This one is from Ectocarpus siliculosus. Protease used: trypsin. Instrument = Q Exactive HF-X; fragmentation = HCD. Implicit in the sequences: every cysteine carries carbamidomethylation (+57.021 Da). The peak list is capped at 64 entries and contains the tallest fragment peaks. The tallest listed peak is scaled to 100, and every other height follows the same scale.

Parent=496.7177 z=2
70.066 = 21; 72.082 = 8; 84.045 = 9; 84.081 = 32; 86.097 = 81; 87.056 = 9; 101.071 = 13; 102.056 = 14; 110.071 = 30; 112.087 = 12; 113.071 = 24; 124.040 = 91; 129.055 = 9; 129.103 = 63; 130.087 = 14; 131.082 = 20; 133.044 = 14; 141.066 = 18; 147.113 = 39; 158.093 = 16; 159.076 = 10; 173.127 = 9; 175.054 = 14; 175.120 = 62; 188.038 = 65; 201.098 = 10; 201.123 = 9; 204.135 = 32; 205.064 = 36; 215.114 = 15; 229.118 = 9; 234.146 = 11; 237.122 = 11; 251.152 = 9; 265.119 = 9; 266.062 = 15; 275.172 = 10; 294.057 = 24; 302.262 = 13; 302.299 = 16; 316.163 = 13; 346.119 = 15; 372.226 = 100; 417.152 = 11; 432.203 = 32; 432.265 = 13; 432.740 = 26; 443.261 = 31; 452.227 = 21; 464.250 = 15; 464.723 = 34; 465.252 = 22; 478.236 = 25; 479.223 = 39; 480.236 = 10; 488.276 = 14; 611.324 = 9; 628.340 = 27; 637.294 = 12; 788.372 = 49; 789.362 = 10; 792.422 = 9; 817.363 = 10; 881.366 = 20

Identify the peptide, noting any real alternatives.
GM(+15.99)CGQAPAGK
Assignment confidence: very strong, 99%
Close rivals: nothing close

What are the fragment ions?
Imm-P (70.066), Imm-Q-NH3 (84.045), Imm-K-NH3 (84.081), Imm-Q (101.071), y1-H2O (129.103), y1-NH3 (130.087), Imm-C(cam) (133.044), b2-CH4SO (141.066), y1 (147.113), y2 (204.135), b2 (205.064), y3 (275.172), int(CGQ) (346.119), y4 (372.226), y5 (443.261), p-CH4SO++ (464.723), y7 (628.340), y8 (788.372)